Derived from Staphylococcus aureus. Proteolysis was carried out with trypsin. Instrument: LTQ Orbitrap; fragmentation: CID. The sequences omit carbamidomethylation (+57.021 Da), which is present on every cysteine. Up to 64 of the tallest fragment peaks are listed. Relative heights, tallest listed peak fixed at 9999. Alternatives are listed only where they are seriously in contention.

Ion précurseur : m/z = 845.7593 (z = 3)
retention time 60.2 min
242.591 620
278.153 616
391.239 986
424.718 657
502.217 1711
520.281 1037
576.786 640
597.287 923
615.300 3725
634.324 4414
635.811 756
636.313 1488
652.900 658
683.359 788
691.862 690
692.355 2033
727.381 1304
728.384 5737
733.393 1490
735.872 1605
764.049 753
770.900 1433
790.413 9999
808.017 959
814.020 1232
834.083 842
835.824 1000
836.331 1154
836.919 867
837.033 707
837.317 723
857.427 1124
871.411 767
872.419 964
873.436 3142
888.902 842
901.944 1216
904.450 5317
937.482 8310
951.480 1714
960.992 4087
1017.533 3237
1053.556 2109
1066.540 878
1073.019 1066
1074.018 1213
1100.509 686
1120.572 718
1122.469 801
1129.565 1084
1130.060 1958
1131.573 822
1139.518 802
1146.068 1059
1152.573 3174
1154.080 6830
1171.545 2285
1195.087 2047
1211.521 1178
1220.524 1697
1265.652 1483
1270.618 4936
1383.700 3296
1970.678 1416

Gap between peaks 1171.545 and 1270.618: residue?
The distance between the peaks is 99.073, which fits the residue mass of valine (V), 99.068.

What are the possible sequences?
1) DISDALIEQDAVLSQFGVNEIMK (99%)

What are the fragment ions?
mz,ion
278.153,y2
391.239,y3
502.217,b5
520.281,y4
576.786,y10^2
597.287,b6-H2O
615.300,b6
634.324,y5
728.384,b7
733.393,y6
790.413,y7
857.427,b8
904.450,y16^2
937.482,y8
960.992,y17^2
1017.533,y18^2
1100.509,b10
1152.573,y10
1154.080,y21^2
1171.545,b11
1265.652,y11
1270.618,b12
1383.700,b13

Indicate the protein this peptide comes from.
Alpha/beta hydrolase (D7S40_08580, A0A641A7B0), residues 191 to 213 (not unique: other genes encoding it, 4).

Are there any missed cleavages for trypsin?
None were missed.

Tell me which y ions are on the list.
y2, y3, y4, y5, y6, y7, y8, y10, y11, y16, y17, y18 and y21.

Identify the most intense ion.
The ion y7 accounts for m/z 790.413: the last 7 residues (GVNEIMK), charge 1+.